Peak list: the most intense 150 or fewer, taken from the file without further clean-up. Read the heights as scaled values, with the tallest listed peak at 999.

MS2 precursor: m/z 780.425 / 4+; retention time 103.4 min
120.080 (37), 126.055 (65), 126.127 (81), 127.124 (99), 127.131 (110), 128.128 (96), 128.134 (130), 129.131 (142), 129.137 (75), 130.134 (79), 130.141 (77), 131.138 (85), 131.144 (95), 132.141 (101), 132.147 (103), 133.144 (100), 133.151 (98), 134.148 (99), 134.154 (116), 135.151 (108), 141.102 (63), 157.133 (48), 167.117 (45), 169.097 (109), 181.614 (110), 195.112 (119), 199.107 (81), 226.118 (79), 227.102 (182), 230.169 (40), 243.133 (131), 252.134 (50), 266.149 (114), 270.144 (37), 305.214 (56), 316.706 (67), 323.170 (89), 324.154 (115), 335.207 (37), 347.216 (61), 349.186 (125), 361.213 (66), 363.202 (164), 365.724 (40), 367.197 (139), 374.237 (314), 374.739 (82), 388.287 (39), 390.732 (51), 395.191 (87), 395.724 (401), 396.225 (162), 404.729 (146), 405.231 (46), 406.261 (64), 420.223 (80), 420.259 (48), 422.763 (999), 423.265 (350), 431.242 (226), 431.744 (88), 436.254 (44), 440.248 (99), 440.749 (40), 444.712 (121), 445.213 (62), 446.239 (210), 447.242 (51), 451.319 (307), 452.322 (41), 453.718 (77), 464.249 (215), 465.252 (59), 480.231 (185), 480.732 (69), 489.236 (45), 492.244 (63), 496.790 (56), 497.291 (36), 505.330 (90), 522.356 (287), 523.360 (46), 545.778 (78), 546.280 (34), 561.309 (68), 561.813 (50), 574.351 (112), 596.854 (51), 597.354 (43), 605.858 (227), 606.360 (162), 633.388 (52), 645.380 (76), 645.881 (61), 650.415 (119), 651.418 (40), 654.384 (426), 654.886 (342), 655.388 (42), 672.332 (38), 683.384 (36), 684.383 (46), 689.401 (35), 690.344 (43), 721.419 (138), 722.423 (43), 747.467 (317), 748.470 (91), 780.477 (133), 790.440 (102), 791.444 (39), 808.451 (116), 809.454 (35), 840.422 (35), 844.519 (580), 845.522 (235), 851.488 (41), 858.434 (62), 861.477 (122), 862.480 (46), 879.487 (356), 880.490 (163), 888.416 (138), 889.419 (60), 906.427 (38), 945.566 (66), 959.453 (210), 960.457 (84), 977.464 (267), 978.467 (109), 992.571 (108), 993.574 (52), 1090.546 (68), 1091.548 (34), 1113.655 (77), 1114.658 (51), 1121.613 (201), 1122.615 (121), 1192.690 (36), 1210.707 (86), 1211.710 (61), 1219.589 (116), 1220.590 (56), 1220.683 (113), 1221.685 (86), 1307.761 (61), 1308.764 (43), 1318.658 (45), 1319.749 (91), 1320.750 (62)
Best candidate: [+304.2071]-TVS[+79.9663]FSAIEVVPAPEPPPATPPQAK[+304.2071] [99%]
Modified residues: a TMTpro tag on the N-terminus, phosphorylation on S3 and a TMTpro tag on K24 | Molecular formula: C128[13C]14H227N28[15N]4O43P | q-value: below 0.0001 | Source protein: Histone-lysine N-methyltransferase SETD1A (SETD1A, O15047) | Position in protein: 1167-1190 | Organism: Homo sapiens | Observed mass: 3117.671 Da | Residues the ladder does not order: F4-S5, V10-E14, P17-A18
Peaks accounted for: 120.080 -> Imm-F | 126.127 -> tag reporter | 127.124 -> tag reporter | 127.131 -> tag reporter | 128.128 -> tag reporter | 128.134 -> tag reporter | 129.131 -> tag reporter | 129.137 -> tag reporter | 130.134 -> tag reporter | 130.141 -> tag reporter | 131.138 -> tag reporter | 131.144 -> tag reporter | 132.141 -> tag reporter | 132.147 -> tag reporter | 133.144 -> tag reporter | 133.151 -> tag reporter | 134.148 -> tag reporter | 134.154 -> tag reporter | 135.151 -> tag reporter | 141.102 -> int PA-CO | 167.117 -> int PP-CO | 169.097 -> int PA | 195.112 -> int PP | 199.107 -> int TP | 226.118 -> int PQ | 227.102 -> int PE | 243.133 -> int IE | 252.134 -> int PAT-H2O | 266.149 -> int PAP | 270.144 -> int PAT | 305.214 -> whole tag | 323.170 -> int PPQ | 324.154 -> int PEP | 363.202 -> int PPPA | 365.724 -> y4-NH3^2 | 367.197 -> int PPAT | 374.237 -> y4^2 | 374.739 -> y4^2 13C | 395.191 -> int PAPE | 406.261 -> b1 | 422.763 -> y5^2 | 423.265 -> y5^2 13C | 451.319 -> y1 | 452.322 -> y1 13C | 464.249 -> int PPPAT | 465.252 -> int PPPAT 13C | 492.244 -> int PAPEP | 505.330 -> b2 | 522.356 -> y2 | 523.360 -> y2 13C | 574.351 -> b3-H3PO4 | 596.854 -> y9-H2O^2 | 597.354 -> y9-H2O^2 13C | 605.858 -> y9^2 | 606.360 -> y9^2 13C | 633.388 -> y3-NH3 | 645.380 -> y10-H2O^2 | 645.881 -> y10-H2O^2 13C | 650.415 -> y3 | 651.418 -> y3 13C | 654.384 -> y10^2 | 654.886 -> y10^2 13C | 655.388 -> y10^2 13C2 | 672.332 -> b3 | 721.419 -> b4-H3PO4 | 722.423 -> b4-H3PO4 13C | 747.467 -> y4 | 748.470 -> y4 13C | 808.451 -> b5-H3PO4 | 809.454 -> b5-H3PO4 13C | 844.519 -> y5 | 845.522 -> y5 13C | 879.487 -> b6-H3PO4 | 880.490 -> b6-H3PO4 13C | 888.416 -> b5-H2O | 889.419 -> b5-H2O 13C | 906.427 -> b5 | 945.566 -> y6 | 959.453 -> b6-H2O | 960.457 -> b6-H2O 13C | 977.464 -> b6 | 978.467 -> b6 13C | 992.571 -> b7-H3PO4 | 993.574 -> b7-H3PO4 13C | 1090.546 -> b7 | 1091.548 -> b7 13C | 1113.655 -> y8 | 1114.658 -> y8 13C | 1121.613 -> b8-H3PO4 | 1122.615 -> b8-H3PO4 13C | 1192.690 -> y9-H2O | 1210.707 -> y9 | 1211.710 -> y9 13C | 1219.589 -> b8 | 1220.590 -> b8 13C | 1220.683 -> b9-H3PO4 | 1221.685 -> b9-H3PO4 13C | 1307.761 -> y10 | 1308.764 -> y10 13C | 1318.658 -> b9 | 1319.749 -> b10-H3PO4 | 1320.750 -> b10-H3PO4 13C

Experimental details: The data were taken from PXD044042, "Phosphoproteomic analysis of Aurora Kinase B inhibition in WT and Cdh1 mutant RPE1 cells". The origin of the sample is Homo sapiens. Sample conditions: strain: RPE1; material: cells; tmt mix: wild type and Cdh1 mutant, barasertib and untreated. Proteolytic enzyme: trypsin. The fragmentation method was HCD, and the measurements were made on Orbitrap Eclipse.